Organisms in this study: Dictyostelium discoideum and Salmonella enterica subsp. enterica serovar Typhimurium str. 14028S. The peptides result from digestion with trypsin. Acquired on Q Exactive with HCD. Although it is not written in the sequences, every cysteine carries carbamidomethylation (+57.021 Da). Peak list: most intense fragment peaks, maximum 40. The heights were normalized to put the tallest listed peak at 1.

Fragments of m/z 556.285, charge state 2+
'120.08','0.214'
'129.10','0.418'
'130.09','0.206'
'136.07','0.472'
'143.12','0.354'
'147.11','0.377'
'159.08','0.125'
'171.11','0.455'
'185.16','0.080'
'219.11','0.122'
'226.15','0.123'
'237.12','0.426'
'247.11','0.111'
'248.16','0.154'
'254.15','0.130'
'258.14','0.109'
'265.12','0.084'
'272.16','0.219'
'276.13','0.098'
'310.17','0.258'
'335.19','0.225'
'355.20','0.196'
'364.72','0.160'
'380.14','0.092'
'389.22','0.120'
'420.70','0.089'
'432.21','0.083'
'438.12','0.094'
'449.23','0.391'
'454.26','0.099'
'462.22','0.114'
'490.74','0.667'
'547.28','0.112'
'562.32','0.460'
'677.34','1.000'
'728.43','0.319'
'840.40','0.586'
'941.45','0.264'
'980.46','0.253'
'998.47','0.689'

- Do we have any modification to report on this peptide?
  None to report.

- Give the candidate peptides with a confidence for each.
  LGTYDINSTK (prob. 0.99)

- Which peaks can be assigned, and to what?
  129.10 = y1-H2O, 130.09 = y1-NH3, 136.07 = imm(Y), 143.12 = a2, 147.11 = y1, 159.08 = int GT, 171.11 = b2, 237.12 = int TY-CO, 247.11 = int TY-H2O, 248.16 = y2, 254.15 = b3-H2O, 265.12 = int TY, 272.16 = b3, 335.19 = y3, 380.14 = int TYD, 420.70 = y7++, 432.21 = y4-NH3, 449.23 = y4, 462.22 = y8-H2O++, 490.74 = y9-H2O++, 547.28 = precursor-H2O++, 562.32 = y5, 677.34 = y6, 840.40 = y7, 941.45 = y8, 980.46 = y9-H2O, 998.47 = y9

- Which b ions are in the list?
  b2 and b3.